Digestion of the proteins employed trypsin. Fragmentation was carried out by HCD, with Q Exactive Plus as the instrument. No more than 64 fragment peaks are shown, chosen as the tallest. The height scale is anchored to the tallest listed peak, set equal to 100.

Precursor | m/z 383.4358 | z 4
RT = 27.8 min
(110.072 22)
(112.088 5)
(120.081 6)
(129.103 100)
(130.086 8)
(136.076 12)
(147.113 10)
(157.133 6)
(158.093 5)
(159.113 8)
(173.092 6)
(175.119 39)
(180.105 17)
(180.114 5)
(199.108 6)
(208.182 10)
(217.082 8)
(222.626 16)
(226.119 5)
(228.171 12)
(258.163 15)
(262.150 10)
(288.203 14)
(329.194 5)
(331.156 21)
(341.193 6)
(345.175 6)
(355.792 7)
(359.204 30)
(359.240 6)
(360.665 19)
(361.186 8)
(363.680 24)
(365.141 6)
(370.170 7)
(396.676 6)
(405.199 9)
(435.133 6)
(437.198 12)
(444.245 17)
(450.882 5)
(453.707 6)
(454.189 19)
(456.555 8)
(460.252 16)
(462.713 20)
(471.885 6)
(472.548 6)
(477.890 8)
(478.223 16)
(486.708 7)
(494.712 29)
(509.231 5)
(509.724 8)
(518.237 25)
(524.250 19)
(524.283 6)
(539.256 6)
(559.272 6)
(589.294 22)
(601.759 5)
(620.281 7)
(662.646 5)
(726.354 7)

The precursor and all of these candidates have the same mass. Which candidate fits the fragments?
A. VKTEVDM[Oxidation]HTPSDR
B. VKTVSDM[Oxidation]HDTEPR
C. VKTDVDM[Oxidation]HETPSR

C - VKTDVDM[Oxidation]HETPSR. Compare the matched b and y ions: 4 for A, 5 for B and 15 for C.

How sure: almost certain, 99%
Fragment assignments: y1 175.12 | y2 262.15 | y3 359.20 | y3++ 180.11 | y4 460.25 | y5 589.29 | y6 726.35 | y6++ 363.68 | y7++ 437.20 | y8++ 494.71 | y10++ 601.76 | y12+++ 477.89 | b2 228.17 | b4 444.25 | b4++ 222.63 | y1-NH3 158.09 | y3-H2O 341.19 | y7-CH4SO++ 405.20 | b8-H2O++ 462.71 | internal KTD 345.18 | imm. H 110.07 | imm. R-NH3 112.09